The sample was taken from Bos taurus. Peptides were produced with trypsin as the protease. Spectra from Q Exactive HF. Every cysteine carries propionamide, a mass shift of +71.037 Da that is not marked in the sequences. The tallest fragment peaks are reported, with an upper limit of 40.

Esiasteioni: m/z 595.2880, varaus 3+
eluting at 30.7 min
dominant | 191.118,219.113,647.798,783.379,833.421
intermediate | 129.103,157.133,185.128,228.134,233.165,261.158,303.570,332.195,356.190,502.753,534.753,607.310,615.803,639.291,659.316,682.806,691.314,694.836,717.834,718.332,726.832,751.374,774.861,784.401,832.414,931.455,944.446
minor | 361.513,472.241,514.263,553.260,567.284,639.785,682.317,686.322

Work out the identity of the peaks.
514.263 -> y5 | 784.401 -> y7 | 534.753 -> y9^2+ | 647.798 -> y11^2+ | 691.314 -> y12^2+ | 726.832 -> y13^2+ | 783.379 -> y14^2+ | 219.113 -> b2 | 332.195 -> b3 | 502.753 -> y9-CH4SO^2+ | 615.803 -> y11-CH4SO^2+ | 639.291 -> y11-NH3^2+ | 659.316 -> y12-CH4SO^2+ | 682.317 -> y12-H2O^2+ | 682.806 -> y12-NH3^2+ | 694.836 -> y13-CH4SO^2+ | 717.834 -> y13-H2O^2+ | 718.332 -> y13-NH3^2+ | 751.374 -> y14-CH4SO^2+ | 774.861 -> y14-NH3^2+ | 191.118 -> a2 | 157.133 -> internal LA-CO | 185.128 -> internal LA | 228.134 -> internal IN | 233.165 -> internal FL-CO | 261.158 -> internal FL

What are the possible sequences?
AFLASPEHM[Oxidation]NRPINGN, 98%

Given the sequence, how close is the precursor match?
theoretical_mz=595.2897; error=-2.8 ppm.

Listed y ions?
y5, y7, y9, y11, y12, y13 and y14.